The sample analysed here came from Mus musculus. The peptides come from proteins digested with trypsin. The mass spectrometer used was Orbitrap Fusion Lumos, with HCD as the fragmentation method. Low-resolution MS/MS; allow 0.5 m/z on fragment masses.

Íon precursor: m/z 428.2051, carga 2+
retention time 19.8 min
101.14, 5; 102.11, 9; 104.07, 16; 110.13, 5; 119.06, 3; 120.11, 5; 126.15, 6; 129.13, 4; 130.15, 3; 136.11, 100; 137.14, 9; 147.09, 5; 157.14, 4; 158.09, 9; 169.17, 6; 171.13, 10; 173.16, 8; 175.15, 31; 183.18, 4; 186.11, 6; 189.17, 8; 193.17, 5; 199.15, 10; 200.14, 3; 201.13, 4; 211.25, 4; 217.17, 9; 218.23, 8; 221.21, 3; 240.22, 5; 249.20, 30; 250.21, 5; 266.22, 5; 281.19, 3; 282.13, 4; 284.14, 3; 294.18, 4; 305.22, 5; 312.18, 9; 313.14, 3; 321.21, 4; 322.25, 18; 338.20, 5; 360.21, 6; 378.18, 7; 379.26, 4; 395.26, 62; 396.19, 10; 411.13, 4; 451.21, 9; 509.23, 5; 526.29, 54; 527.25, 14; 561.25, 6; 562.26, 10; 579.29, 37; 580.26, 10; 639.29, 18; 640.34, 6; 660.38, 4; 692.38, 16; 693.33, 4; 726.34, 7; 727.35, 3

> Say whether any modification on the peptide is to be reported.
None.

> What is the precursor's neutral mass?
Taking the proton mass 1.00728 off the m/z and then multiplying by 2 gives 854.396 Da.

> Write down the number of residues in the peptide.
The peptide is 7 residues long.

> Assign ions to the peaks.
imm. Y at 136.11, y3 at 395.26, y4 at 526.29, y1 at 175.15, y5 at 639.29, imm. M at 104.07, y4 M+1 at 527.25, b2-H2O at 199.15, y3 M+1 at 396.19, b3-H2O at 312.18, y1-NH3 at 158.09, b2 at 217.17, a1 at 102.11, a2 at 189.17, y6 at 726.34, y3-NH3 at 378.18, y5 M+1 at 640.34, y4-NH3 at 509.23, y2 at 338.20, y2-NH3 at 321.21, y1-H2O at 157.14, y6 M+1 at 727.35

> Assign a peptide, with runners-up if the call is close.
ESLMGYR
Confidence: firm
Could also be: -